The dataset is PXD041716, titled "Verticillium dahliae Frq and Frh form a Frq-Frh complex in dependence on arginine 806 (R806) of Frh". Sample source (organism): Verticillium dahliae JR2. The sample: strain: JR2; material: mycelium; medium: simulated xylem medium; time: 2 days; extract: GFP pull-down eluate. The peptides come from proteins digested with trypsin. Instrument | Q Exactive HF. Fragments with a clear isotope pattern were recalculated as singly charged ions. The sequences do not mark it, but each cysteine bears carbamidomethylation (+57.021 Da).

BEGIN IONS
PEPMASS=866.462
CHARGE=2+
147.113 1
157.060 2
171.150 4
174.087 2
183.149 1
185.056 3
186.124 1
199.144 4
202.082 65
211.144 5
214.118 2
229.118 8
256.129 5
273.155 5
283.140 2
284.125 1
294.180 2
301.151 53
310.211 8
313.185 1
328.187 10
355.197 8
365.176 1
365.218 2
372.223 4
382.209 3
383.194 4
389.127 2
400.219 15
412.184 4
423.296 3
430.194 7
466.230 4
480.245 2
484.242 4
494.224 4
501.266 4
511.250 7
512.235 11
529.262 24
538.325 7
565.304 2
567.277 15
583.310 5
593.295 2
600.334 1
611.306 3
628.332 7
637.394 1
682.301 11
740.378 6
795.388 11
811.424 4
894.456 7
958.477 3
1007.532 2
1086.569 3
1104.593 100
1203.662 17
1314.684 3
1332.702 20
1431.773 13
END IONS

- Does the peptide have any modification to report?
  None.

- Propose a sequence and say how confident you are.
  SNVVEVPLVIDSDAFK
Estimated confidence: 99%

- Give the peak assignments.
    147.113 y1
  294.180 y2
  365.218 y3
  480.245 y4
  567.277 y5
  682.301 y6
  795.388 y7
  894.456 y8
  1007.532 y9
  1104.593 y10
  1203.662 y11
  1332.702 y12
  1431.773 y13
  202.082 b2
  301.151 b3
  400.219 b4
  529.262 b5
  628.332 b6
  1314.684 y12-H2O
  185.056 b2-NH3
  283.140 b3-H2O
  284.125 b3-NH3
  382.209 b4-H2O
  383.194 b4-NH3
  511.250 b5-H2O
  512.235 b5-NH3
  611.306 b6-NH3
  174.087 a2
  273.155 a3
  372.223 a4
  501.266 a5
  600.334 a6
  171.150 int VV-CO
  183.149 int PL-CO
  186.124 int NV-CO
  199.144 int VV
  211.144 int PL
  214.118 int NV
  229.118 int VE
  310.211 int VPL
  313.185 int NVV
  328.187 int VVE
  389.127 int DSDA
  423.296 int PLVI
  538.325 int PLVID

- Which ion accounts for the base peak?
  The ion at m/z 1104.593 is y10, corresponding to the last 10 residues (PLVIDSDAFK), charge 1+.

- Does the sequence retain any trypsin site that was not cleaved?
  None were missed.